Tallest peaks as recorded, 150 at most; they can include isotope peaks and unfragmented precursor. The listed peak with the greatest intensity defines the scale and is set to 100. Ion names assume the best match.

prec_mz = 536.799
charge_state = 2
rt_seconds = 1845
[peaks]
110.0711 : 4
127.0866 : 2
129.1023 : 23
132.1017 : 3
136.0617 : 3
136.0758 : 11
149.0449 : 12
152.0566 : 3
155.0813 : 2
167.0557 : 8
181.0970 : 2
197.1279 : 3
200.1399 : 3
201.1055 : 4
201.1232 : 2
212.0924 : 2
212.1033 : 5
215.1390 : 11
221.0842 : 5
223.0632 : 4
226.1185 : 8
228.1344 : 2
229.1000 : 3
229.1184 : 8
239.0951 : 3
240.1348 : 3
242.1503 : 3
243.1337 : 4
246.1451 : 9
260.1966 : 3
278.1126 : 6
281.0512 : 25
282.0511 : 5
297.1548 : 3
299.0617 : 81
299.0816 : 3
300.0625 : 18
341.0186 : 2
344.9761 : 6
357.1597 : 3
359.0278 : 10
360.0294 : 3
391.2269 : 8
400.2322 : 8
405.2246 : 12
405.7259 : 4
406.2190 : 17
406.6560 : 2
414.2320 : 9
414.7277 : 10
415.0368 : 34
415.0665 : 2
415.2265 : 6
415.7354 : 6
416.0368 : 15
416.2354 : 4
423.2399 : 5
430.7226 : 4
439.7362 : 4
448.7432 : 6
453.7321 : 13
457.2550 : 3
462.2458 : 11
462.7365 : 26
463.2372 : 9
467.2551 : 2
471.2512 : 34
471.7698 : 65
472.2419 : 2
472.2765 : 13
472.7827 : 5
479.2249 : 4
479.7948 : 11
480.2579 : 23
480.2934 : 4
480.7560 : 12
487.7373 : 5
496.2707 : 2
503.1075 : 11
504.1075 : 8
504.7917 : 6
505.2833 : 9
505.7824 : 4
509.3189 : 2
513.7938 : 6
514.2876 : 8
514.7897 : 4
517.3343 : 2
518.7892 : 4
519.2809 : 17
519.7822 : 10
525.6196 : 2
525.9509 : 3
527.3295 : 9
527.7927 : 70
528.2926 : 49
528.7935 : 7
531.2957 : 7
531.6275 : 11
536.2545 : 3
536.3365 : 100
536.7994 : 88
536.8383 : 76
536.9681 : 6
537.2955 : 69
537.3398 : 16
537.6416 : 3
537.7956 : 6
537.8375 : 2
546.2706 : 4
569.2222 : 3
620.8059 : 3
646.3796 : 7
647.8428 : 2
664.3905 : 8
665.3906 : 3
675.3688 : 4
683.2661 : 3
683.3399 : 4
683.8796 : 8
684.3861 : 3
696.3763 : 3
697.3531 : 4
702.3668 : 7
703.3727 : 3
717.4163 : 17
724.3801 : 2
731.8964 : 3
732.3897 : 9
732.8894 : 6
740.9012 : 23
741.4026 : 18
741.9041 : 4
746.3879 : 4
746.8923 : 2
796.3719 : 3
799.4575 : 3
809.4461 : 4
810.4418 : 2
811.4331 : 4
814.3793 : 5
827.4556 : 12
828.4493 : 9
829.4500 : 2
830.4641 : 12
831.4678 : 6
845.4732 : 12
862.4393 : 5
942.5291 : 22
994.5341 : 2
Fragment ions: {"110.0711": "immonium H", "132.1017": "y1", "136.0758": "immonium Y", "215.1390": "a2", "228.1344": "y2-H2O", "229.1184": "y2-NH3", "243.1337": "b2", "246.1451": "y2", "405.2246": "b6-H2O++", "405.7259": "b6-H2O++ isotope", "414.2320": "b6++", "462.2458": "b7-H2O++", "462.7365": "b7-NH3++", "463.2372": "b7-NH3++ isotope", "471.2512": "b7++", "509.3189": "b4-H2O", "527.3295": "b4", "527.7927": "precursor-H2O++", "528.2926": "precursor-H2O++ isotope", "528.7935": "precursor-H2O++ 2nd isotope", "536.7994": "precursor++", "546.2706": "y4", "646.3796": "b5-H2O", "664.3905": "b5", "665.3906": "b5 isotope", "702.3668": "y5", "703.3727": "y5 isotope", "799.4575": "a6", "809.4461": "b6-H2O", "827.4556": "b6", "830.4641": "y6", "831.4678": "y6 isotope"}
Best candidate: ELKRHYNL
Reliability: 99%
PTMs: none
Chemical formula: C48H77N15O13
Intensity explained: 28%
Taxon: Homo sapiens
Order not shown by the fragments: E1-L2
Further peaks fit a co-eluting peptide: MPQAEKEKL (2+, m/z 537.29): b2 229.1000, y2 260.1966, b3 357.1597, y4 517.3343, y6 717.4163, b7 814.3793, y7 845.4732, y8 942.5291

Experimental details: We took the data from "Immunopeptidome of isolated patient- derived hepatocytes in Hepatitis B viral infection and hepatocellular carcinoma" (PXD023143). Source organism: Homo sapiens. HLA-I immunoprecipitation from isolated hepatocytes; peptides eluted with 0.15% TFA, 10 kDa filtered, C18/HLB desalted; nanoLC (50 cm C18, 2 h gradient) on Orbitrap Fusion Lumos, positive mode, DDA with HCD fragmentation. The sample: extract: HLA-I bound peptides (immunoprecipitation). No protease digestion was performed before the peptides were measured. MS instrument: Orbitrap Fusion Lumos | fragmentation: HCD.